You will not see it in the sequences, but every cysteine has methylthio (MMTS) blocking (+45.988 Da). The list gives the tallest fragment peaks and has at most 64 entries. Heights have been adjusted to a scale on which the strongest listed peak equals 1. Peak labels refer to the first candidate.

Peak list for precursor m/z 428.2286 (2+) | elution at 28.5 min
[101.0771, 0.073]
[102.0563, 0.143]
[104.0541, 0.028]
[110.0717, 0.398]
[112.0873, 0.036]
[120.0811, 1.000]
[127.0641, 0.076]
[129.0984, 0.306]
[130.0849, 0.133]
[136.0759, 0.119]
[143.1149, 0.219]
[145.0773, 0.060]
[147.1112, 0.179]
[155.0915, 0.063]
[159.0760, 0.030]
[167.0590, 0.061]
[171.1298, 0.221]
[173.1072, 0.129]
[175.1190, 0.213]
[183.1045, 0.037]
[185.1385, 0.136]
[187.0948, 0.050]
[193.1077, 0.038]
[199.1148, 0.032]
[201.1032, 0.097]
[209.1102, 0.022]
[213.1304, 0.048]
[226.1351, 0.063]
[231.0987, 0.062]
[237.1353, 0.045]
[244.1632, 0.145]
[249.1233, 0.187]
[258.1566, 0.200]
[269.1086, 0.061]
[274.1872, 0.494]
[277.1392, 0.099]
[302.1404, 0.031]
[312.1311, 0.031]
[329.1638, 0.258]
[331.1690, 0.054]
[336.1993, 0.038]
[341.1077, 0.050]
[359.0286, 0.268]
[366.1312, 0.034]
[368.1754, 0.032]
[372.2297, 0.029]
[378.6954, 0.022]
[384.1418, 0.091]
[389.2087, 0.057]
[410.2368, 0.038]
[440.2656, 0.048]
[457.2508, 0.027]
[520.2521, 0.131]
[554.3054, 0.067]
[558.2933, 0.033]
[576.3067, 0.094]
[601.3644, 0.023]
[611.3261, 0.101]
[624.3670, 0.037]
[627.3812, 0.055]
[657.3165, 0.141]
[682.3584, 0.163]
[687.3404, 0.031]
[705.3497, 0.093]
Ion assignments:
175.1190	y1 +R
274.1872	y2 +V
389.2087	y3 +D
520.2521	y4 +M
657.3165	y5 +H
329.1638	y5^2
378.6954	y6^2 +V
336.1993	b3 +VVH
368.1754	int. VHM
104.0541	immonium M
110.0717	immonium H
112.0873	immonium R-NH3
Candidates, best first:
* VVHMDVR (confidence 99%)
Formula: C36H62N12O10S | Precursor error: -0.7 ppm | Backbone bonds with an ion: 6 of 6 | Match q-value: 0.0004 | Measured neutral mass: 854.443 Da | Stretches of unproven order: none

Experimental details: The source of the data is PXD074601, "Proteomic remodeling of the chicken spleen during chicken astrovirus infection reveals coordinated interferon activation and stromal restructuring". Sample: Gallus gallus. Recorded for this sample: strain: specific-pathogen-free White Leghorn; material: spleen; time: 4 days post-infection. The proteins had been digested by trypsin. Source instrument: Q Exactive.